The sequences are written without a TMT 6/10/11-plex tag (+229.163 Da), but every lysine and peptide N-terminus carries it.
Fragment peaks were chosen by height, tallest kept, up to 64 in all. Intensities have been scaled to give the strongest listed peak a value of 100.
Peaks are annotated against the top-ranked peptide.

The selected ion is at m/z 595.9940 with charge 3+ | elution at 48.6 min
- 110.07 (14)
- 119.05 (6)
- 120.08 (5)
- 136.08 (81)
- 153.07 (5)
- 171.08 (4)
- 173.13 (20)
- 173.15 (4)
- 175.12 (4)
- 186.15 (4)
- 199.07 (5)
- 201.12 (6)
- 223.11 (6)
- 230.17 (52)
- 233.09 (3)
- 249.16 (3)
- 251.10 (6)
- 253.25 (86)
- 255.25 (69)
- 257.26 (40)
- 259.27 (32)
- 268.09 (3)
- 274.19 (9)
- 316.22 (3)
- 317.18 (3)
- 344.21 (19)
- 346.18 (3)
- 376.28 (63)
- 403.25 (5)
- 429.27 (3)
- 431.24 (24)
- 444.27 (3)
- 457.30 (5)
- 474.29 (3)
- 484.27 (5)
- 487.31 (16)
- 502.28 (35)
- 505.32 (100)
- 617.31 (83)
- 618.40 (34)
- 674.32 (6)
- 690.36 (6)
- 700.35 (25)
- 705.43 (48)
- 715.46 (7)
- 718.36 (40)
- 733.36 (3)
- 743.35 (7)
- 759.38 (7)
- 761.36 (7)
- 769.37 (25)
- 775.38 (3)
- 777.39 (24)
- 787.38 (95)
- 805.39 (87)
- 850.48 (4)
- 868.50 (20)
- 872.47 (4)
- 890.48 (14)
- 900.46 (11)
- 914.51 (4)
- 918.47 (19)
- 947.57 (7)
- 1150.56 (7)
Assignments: {"y1": 376.28, "y2": 505.32, "y3": 618.40, "y4": 705.43, "y5": 868.50, "b1": 344.21, "b2": 431.24, "b3": 502.28, "b4": 617.31, "b5": 718.36, "b6": 805.39, "b7": 918.47, "y2-H2O": 487.31, "y5-H2O": 850.48, "b3-H2O": 484.27, "b5-H2O": 700.35, "b6-H2O": 787.38, "b7-H2O": 900.46, "b9-H2O": 1150.56, "a1": 316.22, "a2": 403.25, "a3": 474.29, "a5": 690.36, "a6": 777.39, "a7": 890.48, "int SI-CO": 173.13, "int SI": 201.12, "int YS-CO": 223.11, "int YS-H2O": 233.09, "int YS": 251.10, "immonium Y": 136.08, "tag ion": 230.17}
Sequence: NSADTSIYSIEK
Assignment confidence: 0.99
Modifications: only the fixed ones
Molecular formula: C72[13C]8H130N16[15N]2O27
Calculated mass: 1784.9562 Da
Error: +2.2 ppm
Matched intensity: 71%
Bonds covered: 11 of 11
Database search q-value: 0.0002
Neutral mass: 1784.960 Da

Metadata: Organism of origin: Lathyrus oleraceus subsp. oleraceus. Sample conditions: material: seed protein isolate. Proteolysis was carried out with trypsin. The peptides were measured on Q Exactive.